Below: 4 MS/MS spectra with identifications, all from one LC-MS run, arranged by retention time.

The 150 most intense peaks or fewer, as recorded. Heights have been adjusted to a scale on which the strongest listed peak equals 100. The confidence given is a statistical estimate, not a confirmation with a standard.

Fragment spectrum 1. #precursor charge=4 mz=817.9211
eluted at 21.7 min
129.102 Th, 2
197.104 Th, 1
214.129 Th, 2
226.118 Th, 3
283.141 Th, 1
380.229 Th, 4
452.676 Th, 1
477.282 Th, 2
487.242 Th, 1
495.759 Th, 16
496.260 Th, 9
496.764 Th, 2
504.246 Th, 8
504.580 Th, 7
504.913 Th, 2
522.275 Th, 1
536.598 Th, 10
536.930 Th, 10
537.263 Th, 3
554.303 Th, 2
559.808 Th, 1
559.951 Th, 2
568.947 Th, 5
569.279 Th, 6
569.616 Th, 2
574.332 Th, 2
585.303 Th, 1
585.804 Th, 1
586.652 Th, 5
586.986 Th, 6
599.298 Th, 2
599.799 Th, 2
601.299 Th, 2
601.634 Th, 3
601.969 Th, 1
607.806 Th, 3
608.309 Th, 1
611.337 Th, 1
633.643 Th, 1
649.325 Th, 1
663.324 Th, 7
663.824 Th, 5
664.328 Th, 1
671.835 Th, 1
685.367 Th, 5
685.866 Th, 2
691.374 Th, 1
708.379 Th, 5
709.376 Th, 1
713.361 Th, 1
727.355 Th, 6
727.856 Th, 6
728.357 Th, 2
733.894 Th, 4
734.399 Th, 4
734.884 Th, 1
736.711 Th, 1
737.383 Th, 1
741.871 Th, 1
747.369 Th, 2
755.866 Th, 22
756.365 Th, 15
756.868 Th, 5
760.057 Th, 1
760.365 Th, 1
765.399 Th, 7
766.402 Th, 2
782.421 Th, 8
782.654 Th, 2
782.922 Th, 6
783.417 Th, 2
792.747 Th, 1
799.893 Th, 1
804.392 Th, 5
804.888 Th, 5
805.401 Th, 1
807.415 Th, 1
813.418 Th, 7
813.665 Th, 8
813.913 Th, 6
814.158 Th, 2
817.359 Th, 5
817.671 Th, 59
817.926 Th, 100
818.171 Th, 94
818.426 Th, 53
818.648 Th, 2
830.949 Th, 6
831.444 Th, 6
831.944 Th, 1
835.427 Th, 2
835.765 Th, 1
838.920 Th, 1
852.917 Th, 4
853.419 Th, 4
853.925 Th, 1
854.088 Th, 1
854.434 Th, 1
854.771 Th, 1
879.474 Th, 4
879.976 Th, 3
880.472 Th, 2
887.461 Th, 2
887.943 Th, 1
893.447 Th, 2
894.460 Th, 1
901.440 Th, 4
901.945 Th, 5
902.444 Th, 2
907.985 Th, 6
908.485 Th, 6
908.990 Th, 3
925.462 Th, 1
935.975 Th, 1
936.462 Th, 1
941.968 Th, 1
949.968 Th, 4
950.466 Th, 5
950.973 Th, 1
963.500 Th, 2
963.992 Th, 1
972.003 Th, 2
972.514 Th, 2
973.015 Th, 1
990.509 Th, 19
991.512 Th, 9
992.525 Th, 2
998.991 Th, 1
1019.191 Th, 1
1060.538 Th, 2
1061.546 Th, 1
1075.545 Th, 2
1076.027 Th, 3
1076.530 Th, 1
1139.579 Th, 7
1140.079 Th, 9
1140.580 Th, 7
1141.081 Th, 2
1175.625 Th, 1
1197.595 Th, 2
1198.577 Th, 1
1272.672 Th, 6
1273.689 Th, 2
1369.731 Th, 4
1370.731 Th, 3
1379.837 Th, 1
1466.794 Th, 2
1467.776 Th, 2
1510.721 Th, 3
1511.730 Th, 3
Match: GRPQGPPQQGGHQQGPPPPPPGKPQGPPPQGGR as its M+1 isotope, probability 0.90
Theoretical neutral mass: 3266.6558 Da; Share of listed intensity explained: 91%; Species: Homo sapiens
What each peak is: 197.104 b2-NH3; 214.129 b2; 226.118 internal PQ; 283.141 internal PQG; 380.229 internal PPGK; 477.282 internal PPPGK; 487.242 y10-NH3(2+); 495.759 y10(2+); 496.260 y10(2+) iso1; 496.764 y10(2+) iso2; 504.246 b15(3+); 504.580 b15(3+) iso1; 504.913 b15(3+) iso2; 536.598 b16(3+); 536.930 b16(3+) iso1; 537.263 b16(3+) iso2; 554.303 y17(3+); 559.808 y11(2+); 568.947 b17(3+); 569.279 b17(3+) iso1; 569.616 b17(3+) iso2; 574.332 internal PPPPGK; 586.652 y18(3+); 586.986 y18(3+) iso1; 599.298 b12(2+); 599.799 b12(2+) iso1; 601.299 b18(3+); 601.634 b18(3+) iso1; 601.969 b18(3+) iso2; 633.643 b19(3+); 663.324 b13(2+); 663.824 b13(2+) iso1; 664.328 b13(2+) iso2; 685.367 y14(2+); 685.866 y14(2+) iso1; 708.379 y7; 709.376 y7 iso1; 727.355 b14(2+); 727.856 b14(2+) iso1; 728.357 b14(2+) iso2; 733.894 y15(2+); 734.399 y15(2+) iso1; 736.711 y22(3+); 755.866 b15(2+); 756.365 b15(2+) iso1; 756.868 b15(2+) iso2; 760.057 b23(3+); 765.399 y8; 766.402 y8 iso1; 782.421 y16(2+); 782.922 y16(2+) iso1; 783.417 y16(2+) iso2; 804.392 b16(2+); 804.888 b16(2+) iso1; 813.418 precursor-NH3(4+); 813.665 precursor-NH3(4+) iso1; 813.913 precursor-NH3(4+) iso2; 814.158 precursor-NH3(4+) iso3; 817.671 precursor(4+); 817.926 precursor(4+) iso1; 818.171 precursor(4+) iso2; 818.426 precursor(4+) iso3; 830.949 y17(2+); 831.444 y17(2+) iso1; 831.944 y17(2+) iso2; 852.917 b17(2+); 853.419 b17(2+) iso1; 853.925 b17(2+) iso2; 854.434 b17(2+) iso3; 879.474 y18(2+); 879.976 y18(2+) iso1; 880.472 y18(2+) iso2; 893.447 y9; 901.440 b18(2+); 901.945 b18(2+) iso1; 902.444 b18(2+) iso2; 907.985 y19(2+); 908.485 y19(2+) iso1; 908.990 y19(2+) iso2; 949.968 b19(2+); 950.466 b19(2+) iso1; 950.973 b19(2+) iso2; 963.500 y20-NH3(2+); 972.003 y20(2+); 990.509 y10; 991.512 y10 iso1; 1060.538 b11; 1061.546 b11 iso1; 1075.545 b22(2+); 1139.579 b23(2+); 1140.079 b23(2+) iso1; 1140.580 b23(2+) iso2; 1141.081 b23(2+) iso3; 1175.625 y12; 1197.595 b12; 1272.672 y13; 1369.731 y14; 1370.731 y14 iso1; 1466.794 y15; 1510.721 b15; 1511.730 b15 iso1

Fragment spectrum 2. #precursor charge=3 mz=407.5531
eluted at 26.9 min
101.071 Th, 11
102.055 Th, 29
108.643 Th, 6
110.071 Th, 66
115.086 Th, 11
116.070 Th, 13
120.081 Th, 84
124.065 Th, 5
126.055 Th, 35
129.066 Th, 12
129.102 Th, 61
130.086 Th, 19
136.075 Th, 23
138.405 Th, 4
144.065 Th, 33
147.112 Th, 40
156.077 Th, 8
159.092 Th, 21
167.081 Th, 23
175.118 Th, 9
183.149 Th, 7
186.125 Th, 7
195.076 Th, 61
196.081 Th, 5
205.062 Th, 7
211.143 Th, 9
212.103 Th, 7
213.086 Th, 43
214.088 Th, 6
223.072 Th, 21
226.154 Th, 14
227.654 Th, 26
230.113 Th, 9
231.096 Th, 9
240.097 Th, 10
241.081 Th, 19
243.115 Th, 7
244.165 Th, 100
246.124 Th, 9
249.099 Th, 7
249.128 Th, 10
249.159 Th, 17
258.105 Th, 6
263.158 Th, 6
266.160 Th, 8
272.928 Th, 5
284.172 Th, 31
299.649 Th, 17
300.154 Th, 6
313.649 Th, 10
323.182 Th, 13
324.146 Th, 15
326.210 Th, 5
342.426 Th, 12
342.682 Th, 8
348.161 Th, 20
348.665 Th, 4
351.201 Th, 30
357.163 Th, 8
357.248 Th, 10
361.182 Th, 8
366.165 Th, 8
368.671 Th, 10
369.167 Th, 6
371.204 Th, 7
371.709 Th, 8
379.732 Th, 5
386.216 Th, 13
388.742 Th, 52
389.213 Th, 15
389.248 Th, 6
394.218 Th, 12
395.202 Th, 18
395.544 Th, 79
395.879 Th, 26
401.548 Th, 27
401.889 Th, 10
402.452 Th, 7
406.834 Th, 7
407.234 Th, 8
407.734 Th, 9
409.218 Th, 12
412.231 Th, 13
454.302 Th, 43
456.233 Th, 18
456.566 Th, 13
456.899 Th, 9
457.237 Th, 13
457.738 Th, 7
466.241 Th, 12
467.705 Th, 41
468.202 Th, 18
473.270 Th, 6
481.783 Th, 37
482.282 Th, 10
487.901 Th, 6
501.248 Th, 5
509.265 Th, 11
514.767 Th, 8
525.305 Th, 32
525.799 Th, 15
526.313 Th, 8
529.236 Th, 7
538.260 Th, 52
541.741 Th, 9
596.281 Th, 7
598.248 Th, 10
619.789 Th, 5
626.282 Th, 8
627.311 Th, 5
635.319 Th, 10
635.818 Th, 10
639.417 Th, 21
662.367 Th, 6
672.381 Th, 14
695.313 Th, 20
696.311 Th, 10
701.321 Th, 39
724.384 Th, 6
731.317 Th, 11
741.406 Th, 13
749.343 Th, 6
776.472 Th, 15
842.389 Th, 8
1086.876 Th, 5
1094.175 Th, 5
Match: (+42.01)-ESWHGKPLPK, probability 0.99
Theoretical neutral mass: 1219.6350 Da; Share of listed intensity explained: 32%; Species: Homo sapiens
What each peak is: 102.055 immonium E; 110.071 immonium H; 129.102 y1-H2O; 130.086 y1-NH3; 144.065 a1; 147.112 y1; 159.092 immonium W; 226.154 y2-H2O; 227.654 y4(2+); 231.096 a2; 241.081 b2-H2O; 244.165 y2; 323.182 internal HGK; 357.248 y3; 388.742 y7(2+); 401.548 precursor-H2O(3+); 454.302 y4; 473.270 y8-NH3(2+); 481.783 y8(2+); 482.282 y8(2+) iso1; 509.265 internal WHGK; 639.417 y6; 776.472 y7

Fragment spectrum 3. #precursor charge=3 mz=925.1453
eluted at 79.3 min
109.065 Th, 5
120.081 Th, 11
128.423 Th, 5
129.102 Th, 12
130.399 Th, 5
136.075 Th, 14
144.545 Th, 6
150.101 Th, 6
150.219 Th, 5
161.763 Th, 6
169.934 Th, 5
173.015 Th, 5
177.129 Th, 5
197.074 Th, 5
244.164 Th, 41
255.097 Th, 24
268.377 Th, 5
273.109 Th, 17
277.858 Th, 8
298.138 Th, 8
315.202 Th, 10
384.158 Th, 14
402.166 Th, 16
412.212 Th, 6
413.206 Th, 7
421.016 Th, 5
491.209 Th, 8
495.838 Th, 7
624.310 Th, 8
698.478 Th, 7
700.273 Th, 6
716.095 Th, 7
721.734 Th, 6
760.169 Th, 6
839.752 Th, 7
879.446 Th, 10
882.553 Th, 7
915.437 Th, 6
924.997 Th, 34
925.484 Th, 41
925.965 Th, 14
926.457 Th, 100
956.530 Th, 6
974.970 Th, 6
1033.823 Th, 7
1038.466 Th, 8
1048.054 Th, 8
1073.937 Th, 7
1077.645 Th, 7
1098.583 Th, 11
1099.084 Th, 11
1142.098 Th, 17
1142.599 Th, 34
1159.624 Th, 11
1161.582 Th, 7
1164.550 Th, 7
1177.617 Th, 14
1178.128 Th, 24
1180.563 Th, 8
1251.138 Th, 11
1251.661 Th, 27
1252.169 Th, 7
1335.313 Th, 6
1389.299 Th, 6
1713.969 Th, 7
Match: (+42.01)-ETFASTASQLHSNVVNYVQQIVAPK, probability 0.90
Theoretical neutral mass: 2772.4083 Da; Share of listed intensity explained: 39%; Species: Homo sapiens
What each peak is: 120.081 immonium F; 129.102 y1-H2O; 136.075 immonium Y; 244.164 y2; 255.097 b2-H2O; 273.109 b2; 315.202 y3; 402.166 b3-H2O; 491.209 b4; 882.553 y8; 1048.054 y19(2+); 1098.583 y20(2+); 1099.084 y20(2+) iso1; 1142.098 y21(2+); 1142.599 y10-NH3; 1159.624 y10; 1177.617 y22(2+); 1178.128 y22(2+) iso1; 1180.563 b21(2+); 1251.138 y23(2+)

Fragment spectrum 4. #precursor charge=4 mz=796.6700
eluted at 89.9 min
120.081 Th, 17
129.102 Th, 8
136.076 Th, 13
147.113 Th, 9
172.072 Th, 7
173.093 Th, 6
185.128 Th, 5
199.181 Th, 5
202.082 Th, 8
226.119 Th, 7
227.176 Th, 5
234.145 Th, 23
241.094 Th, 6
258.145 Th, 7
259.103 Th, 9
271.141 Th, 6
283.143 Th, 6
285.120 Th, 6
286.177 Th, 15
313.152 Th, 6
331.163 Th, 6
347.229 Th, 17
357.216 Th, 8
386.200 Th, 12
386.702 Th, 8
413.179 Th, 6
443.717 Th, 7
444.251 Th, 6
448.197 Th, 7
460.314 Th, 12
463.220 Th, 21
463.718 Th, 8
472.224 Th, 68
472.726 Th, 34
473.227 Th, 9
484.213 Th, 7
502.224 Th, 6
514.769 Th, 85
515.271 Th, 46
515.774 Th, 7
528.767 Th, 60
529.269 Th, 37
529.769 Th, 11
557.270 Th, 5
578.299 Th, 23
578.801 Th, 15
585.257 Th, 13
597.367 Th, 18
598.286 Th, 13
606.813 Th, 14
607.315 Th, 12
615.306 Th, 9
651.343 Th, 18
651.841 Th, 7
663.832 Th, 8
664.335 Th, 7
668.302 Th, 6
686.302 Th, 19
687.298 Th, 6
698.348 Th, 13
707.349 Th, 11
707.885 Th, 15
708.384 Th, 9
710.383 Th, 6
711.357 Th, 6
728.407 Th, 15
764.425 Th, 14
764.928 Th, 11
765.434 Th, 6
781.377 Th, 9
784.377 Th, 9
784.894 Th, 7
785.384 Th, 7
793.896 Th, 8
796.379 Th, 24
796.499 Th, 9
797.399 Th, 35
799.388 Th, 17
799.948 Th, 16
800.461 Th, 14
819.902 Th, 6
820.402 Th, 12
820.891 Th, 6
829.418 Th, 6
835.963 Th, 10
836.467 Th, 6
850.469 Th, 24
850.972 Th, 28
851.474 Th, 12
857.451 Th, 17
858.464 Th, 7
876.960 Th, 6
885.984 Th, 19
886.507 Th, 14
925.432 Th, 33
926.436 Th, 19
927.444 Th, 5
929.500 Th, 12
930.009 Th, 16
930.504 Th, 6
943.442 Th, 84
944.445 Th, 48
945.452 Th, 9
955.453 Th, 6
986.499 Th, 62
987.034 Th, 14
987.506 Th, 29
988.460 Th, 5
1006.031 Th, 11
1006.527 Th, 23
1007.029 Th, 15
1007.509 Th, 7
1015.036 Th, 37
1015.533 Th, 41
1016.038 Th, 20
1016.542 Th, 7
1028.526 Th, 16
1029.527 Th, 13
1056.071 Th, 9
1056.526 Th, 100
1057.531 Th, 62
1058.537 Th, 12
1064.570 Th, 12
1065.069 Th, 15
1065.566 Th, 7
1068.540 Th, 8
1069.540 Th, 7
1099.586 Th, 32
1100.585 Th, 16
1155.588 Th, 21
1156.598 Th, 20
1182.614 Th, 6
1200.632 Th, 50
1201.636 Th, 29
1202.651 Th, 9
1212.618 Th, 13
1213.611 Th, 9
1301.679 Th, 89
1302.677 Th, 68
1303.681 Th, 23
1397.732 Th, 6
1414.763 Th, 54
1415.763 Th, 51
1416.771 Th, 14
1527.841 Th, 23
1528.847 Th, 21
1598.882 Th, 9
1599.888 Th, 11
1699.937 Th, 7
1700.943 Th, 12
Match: FYHHTISGIVGNSATALLTTIEEMHLLSK, probability 0.99
Theoretical neutral mass: 3182.6434 Da; Share of listed intensity explained: 81%; Species: Homo sapiens
What each peak is: 120.081 immonium F; 129.102 y1-H2O; 136.076 immonium Y; 147.113 y1; 172.072 internal GN; 173.093 internal AT; 185.128 internal AL; 199.181 internal LL-CO; 202.082 internal NS; 227.176 internal LL; 234.145 y2; 241.094 internal GNS-H2O; 258.145 internal ISG; 259.103 internal GNS; 271.141 internal VGN; 283.143 a2; 286.177 internal TAL; 331.163 internal SATA; 347.229 y3; 357.216 internal SGIV; 443.717 b7(2+); 448.197 b3; 460.314 y4; 463.220 b8-H2O(2+); 463.718 b8-H2O(2+) iso1; 472.224 b8(2+); 472.726 b8(2+) iso1; 473.227 internal TIEE; 528.767 b9(2+); 529.269 b9(2+) iso1; 529.769 b9(2+) iso2; 578.299 b10(2+); 578.801 b10(2+) iso1; 585.257 b4; 597.367 y5; 606.813 b11(2+); 607.315 b11(2+) iso1; 651.343 y11(2+); 651.841 y11(2+) iso1; 663.832 b12(2+); 664.335 b12(2+) iso1; 686.302 b5; 698.348 b13-H2O(2+); 707.349 b13(2+); 707.885 y12(2+); 708.384 y12(2+) iso1; 728.407 y6; 764.425 y13(2+); 764.928 y13(2+) iso1; 765.434 y13(2+) iso2; 781.377 b6-H2O; 799.388 b6; 799.948 y14(2+); 819.902 b16-H2O(2+); 820.402 b16-NH3(2+); 850.469 y15(2+); 850.972 y15(2+) iso1; 851.474 y15(2+) iso2; 857.451 y7; 885.984 y16(2+); 925.432 b8-H2O; 926.436 b8-H2O iso1; 927.444 b8-H2O iso2; 929.500 y17(2+); 930.009 y17(2+) iso1; 930.504 y17(2+) iso2; 943.442 b8; 944.445 b8 iso1; 945.452 b8 iso2; 986.499 y8; 987.506 y8 iso1; 1006.031 y19-H2O(2+); 1006.527 y19-NH3(2+); 1007.029 y19-NH3(2+) iso1; 1015.036 y19(2+); 1015.533 y19(2+) iso1; 1016.038 y19(2+) iso2; 1016.542 y19(2+) iso3; 1028.526 a9; 1029.527 a9 iso1; 1056.526 b9; 1057.531 b9 iso1; 1058.537 b9 iso2; 1064.570 y20(2+); 1065.069 y20(2+) iso1; 1065.566 y20(2+) iso2; 1099.586 y9; 1100.585 y9 iso1; 1155.588 b10; 1156.598 b10 iso1; 1182.614 y10-H2O; 1200.632 y10; 1201.636 y10 iso1; 1212.618 b11; 1301.679 y11; 1302.677 y11 iso1; 1303.681 y11 iso2; 1397.732 y12-NH3; 1414.763 y12; 1415.763 y12 iso1; 1416.771 y12 iso2; 1527.841 y13; 1528.847 y13 iso1; 1598.882 y14; 1599.888 y14 iso1; 1699.937 y15; 1700.943 y15 iso1

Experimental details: Sample: Homo sapiens. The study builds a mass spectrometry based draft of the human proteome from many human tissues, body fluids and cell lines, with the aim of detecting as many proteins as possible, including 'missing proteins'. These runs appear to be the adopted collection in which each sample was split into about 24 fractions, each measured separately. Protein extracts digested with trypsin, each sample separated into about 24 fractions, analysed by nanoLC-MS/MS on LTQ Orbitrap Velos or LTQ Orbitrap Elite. Digestion of the proteins employed trypsin. Tandem mass spectra were obtained by HCD.